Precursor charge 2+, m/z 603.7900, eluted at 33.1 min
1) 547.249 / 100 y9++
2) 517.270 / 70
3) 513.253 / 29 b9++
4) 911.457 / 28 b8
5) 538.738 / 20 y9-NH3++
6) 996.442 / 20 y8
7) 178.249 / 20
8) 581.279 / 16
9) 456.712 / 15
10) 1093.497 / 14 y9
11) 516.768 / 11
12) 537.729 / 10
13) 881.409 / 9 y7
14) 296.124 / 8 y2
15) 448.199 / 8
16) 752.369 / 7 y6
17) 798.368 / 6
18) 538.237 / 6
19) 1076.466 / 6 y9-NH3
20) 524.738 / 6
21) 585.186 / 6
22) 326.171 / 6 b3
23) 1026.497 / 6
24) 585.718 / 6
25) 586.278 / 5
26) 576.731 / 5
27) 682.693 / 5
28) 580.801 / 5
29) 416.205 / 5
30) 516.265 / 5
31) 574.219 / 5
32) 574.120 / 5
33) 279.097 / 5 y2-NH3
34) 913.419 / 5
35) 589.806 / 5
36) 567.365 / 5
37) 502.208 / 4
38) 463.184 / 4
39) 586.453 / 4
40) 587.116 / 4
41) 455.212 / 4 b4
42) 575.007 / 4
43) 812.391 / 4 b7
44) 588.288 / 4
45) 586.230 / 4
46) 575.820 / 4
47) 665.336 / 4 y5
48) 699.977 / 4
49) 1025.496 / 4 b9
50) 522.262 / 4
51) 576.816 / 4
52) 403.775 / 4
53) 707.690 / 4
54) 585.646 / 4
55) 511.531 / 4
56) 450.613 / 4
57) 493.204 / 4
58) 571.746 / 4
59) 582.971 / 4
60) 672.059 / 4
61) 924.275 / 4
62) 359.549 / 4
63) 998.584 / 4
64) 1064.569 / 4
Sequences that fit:
1) IPDESRNVNY (prob. 0.99)
Modified residues: none | Molecular formula: C51H79N15O19 | Theoretical neutral mass: 1205.5677 Da | Share of listed intensity explained: 45% | Cleavages seen: 8 of 9 | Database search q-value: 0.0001 | Observed mass: 1205.565 Da | Residues whose order the peaks leave open: R6-N7

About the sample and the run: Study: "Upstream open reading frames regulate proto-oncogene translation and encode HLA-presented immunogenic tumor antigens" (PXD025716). In terms of species, the sample is from Homo sapiens. Sample conditions: material: CD34-enriched hematopoietic progenitor cells from mobilized blood; clinical group: benign (no hematological malignancy); extract: HLA class I peptides (W6/32 immunoaffinity); method: nano-LC-MS/MS, Orbitrap Fusion Lumos, CID, positive. No protease was used to prepare these peptides. Ion dissociation was performed by CID.